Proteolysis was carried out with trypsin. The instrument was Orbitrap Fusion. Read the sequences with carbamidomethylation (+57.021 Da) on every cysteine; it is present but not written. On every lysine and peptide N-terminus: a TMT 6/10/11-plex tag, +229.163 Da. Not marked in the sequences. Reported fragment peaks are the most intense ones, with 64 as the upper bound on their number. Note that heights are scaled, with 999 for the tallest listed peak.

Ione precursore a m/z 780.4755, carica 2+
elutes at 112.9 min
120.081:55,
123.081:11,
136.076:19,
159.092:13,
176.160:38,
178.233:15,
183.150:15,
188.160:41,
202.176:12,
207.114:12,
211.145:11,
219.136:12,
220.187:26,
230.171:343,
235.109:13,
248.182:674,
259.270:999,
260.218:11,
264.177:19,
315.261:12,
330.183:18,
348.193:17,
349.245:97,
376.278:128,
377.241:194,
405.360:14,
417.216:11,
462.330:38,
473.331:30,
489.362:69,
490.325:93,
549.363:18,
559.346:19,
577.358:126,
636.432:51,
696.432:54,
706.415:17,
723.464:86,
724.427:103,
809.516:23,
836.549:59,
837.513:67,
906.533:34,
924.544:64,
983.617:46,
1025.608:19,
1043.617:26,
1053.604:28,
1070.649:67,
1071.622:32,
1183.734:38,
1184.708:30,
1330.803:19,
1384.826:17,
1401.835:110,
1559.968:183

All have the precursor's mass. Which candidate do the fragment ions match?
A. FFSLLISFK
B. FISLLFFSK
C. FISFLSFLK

Choice C (FISFLSFLK). Matches among the b and y ions: 8 for A, 8 for B and 16 for C.

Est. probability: 0.90
Interpreted peaks:
ion	m/z
intact tag	230.171
b1	377.241
prec	1559.968
y1	376.278
b3	577.358
b4	724.427
a1	349.245
b2	490.325
y4	723.464
y2	489.362
y7	1070.649
b5	837.513
b6	924.544
y5	836.549
imm F	120.081
a4	696.432
y3	636.432
y6	983.617
y8	1183.734
a2	462.330
b6-H2O	906.533
b7	1071.622
b8	1184.708
b7-H2O	1053.604
a7	1043.617
a5	809.516
b3-H2O	559.346
int ISF-H2O	330.183
a3	549.363
b4-H2O	706.415
int ISF	348.193